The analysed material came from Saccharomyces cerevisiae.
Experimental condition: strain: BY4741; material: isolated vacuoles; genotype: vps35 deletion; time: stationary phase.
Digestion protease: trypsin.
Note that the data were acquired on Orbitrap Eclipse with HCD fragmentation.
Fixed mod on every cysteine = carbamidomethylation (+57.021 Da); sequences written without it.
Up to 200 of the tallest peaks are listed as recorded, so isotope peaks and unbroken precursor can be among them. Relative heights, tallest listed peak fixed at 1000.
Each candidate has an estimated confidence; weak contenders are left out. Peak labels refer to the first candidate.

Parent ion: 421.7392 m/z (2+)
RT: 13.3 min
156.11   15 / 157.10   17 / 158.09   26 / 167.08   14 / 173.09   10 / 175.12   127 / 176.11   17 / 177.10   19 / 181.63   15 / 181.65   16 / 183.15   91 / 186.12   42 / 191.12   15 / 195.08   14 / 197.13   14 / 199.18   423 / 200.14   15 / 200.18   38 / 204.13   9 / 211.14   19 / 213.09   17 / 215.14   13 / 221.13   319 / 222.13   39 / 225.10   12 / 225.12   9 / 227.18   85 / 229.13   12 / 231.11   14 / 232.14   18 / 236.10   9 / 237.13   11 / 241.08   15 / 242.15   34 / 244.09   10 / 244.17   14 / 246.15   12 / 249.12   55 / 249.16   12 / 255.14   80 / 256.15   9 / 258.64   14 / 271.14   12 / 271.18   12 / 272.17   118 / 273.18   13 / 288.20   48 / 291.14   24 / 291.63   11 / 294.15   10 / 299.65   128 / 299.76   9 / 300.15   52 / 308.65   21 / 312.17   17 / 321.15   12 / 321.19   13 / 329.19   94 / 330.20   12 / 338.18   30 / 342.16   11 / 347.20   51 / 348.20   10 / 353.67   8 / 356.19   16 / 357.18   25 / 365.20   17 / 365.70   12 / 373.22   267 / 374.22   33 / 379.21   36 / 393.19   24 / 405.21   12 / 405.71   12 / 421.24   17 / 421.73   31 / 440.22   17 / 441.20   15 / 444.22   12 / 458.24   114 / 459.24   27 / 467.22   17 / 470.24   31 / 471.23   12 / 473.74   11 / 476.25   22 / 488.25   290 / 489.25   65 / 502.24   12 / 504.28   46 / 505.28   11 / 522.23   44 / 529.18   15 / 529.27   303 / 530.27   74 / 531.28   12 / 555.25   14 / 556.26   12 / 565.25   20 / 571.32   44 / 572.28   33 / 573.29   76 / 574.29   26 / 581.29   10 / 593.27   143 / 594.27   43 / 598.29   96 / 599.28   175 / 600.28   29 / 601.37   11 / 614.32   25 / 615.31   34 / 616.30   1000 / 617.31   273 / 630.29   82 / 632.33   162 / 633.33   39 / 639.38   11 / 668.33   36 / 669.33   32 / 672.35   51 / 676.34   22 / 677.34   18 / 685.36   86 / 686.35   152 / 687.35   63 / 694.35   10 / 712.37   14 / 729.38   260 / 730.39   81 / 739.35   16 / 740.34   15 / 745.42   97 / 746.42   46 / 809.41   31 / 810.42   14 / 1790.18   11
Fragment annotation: {"175.12": "y1 +R", "272.17": "y2 +P", "373.22": "y3 +T", "488.25": "y4 +D", "616.30": "y5 +Q", "308.65": "y5²⁺", "729.38": "y6 +L", "365.20": "y6²⁺", "227.18": "b2 +LL", "158.09": "y1-NH3", "255.14": "y2-NH3", "356.19": "y3-NH3", "470.24": "y4-H2O", "598.29": "y5-H2O", "599.28": "y5-NH3", "299.65": "y5-H2O²⁺", "199.18": "a2", "242.15": "int(LQ)", "244.09": "int(QD)", "357.18": "int(LQD)", "200.18": "a2+i", "256.15": "y2-NH3+i", "273.18": "y2+i", "300.15": "y5-H2O²⁺+i", "365.70": "y6²⁺+i", "374.22": "y3+i", "489.25": "y4+i", "600.28": "y5-NH3+i", "617.31": "y5+i", "730.39": "y6+i"}
Peptide call: LLQDTPR
P(correct): 99%
PTMs: none | Formula: C36H63N11O12 | Theoretical neutral mass: 841.4658 Da | Bonds covered: 6 of 6 | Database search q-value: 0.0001 | Source protein: Ino eighty subunit 1 (IES1, P43579) | Residues: 275-281 | Protein's organism: Saccharomyces cerevisiae | Observed mass: 841.464 Da | Residues whose order the peaks leave open: none